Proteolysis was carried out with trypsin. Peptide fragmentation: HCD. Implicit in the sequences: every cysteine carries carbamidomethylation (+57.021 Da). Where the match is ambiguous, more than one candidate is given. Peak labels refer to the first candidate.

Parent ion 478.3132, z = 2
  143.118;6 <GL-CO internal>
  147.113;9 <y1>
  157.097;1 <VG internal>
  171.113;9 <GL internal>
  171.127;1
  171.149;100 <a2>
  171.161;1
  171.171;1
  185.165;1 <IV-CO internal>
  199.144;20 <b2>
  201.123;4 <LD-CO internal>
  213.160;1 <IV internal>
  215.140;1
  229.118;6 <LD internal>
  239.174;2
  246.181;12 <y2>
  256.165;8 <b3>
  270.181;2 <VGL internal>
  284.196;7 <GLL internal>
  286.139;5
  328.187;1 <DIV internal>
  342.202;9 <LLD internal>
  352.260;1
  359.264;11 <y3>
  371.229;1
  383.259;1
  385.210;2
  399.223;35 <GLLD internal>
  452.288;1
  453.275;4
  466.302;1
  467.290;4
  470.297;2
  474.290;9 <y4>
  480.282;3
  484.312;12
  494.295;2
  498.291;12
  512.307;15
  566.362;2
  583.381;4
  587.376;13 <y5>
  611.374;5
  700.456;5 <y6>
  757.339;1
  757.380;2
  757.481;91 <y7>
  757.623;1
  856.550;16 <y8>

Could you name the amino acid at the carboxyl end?
Residue: lysine (K).

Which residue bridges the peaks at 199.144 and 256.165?
Difference 57.021, in line with glycine (G) (residue mass 57.021).

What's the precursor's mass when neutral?
M = (m/z − 1.00728) × 2 = 954.612 Da.

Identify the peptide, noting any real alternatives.
VVGLLDIVK - very strong

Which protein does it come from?
Biopolymer transporter ExbD (B9G79_15935, A0A1Z3NBU7, Bdellovibrio bacteriovorus), residues 112 to 120.

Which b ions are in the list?
b2 and b3.

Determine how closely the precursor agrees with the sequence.
Computed m/z 478.3130, giving +0.5 ppm error.

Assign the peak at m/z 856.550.
Ion: y8. m/z: 856.550. Corresponds to the last 8 residues (VGLLDIVK), charge 1+.